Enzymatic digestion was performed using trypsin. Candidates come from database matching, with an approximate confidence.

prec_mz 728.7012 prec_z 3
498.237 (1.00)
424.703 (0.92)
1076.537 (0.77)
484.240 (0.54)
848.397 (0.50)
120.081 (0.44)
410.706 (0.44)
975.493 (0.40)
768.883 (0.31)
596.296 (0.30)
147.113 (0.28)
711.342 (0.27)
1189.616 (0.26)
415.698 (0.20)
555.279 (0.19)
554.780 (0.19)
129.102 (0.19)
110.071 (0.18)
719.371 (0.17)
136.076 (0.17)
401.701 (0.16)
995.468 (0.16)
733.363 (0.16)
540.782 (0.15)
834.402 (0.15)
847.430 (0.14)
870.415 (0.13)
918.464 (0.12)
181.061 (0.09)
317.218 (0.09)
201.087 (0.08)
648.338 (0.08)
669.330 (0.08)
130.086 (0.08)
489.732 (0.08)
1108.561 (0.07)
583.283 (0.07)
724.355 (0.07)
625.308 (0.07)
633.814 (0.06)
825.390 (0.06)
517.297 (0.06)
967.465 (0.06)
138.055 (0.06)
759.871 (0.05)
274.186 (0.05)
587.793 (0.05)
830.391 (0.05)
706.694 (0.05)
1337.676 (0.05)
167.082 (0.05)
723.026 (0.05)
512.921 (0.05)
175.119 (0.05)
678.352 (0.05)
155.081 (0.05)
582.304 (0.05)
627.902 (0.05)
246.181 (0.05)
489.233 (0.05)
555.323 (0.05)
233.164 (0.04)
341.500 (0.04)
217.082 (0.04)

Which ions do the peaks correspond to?
- immonium H, 110.071
- immonium F, 120.081
- y1-H2O, 129.102
- y1-NH3, 130.086
- y1, 147.113
- b2, 201.087
- y2, 246.181
- y3, 317.218
- b7-H2O 2+, 415.698
- b7 2+, 424.703
- b8-H2O 2+, 489.233
- b8 2+, 498.237
- y5, 517.297
- b9 2+, 554.780
- b9 2+ iso1, 555.279
- b5, 583.283
- b10-H2O 2+, 596.296
- b11 2+, 633.814
- y6, 648.338
- b12 2+, 669.330
- b6, 711.342
- y7, 719.371
- p-NH3 3+, 723.026
- b13-H2O 2+, 724.355
- b13 2+, 733.363
- b14-H2O 2+, 759.871
- b14 2+, 768.883
- b15-H2O 2+, 825.390
- b7-H2O, 830.391
- b15 2+, 834.402
- y8, 847.430
- b7, 848.397
- y9, 918.464
- y10, 975.493
- b8, 995.468
- y11, 1076.537
- b9, 1108.561
- y12, 1189.616

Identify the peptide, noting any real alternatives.
#1 EAPREQHFITGAQAMAEAVK (99%)

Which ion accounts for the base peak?
That peak, m/z 498.237, is b8 2+: the first 8 residues (EAPREQHF), charge 2+.

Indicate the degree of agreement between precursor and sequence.
The expected m/z is 728.7004, making the error +1.1 ppm.

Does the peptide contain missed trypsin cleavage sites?
Cleavage did not occur after R4; the total is 1.

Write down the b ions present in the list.
b2, b5, b6, b7, b8, b9, b11, b12, b13, b14 and b15.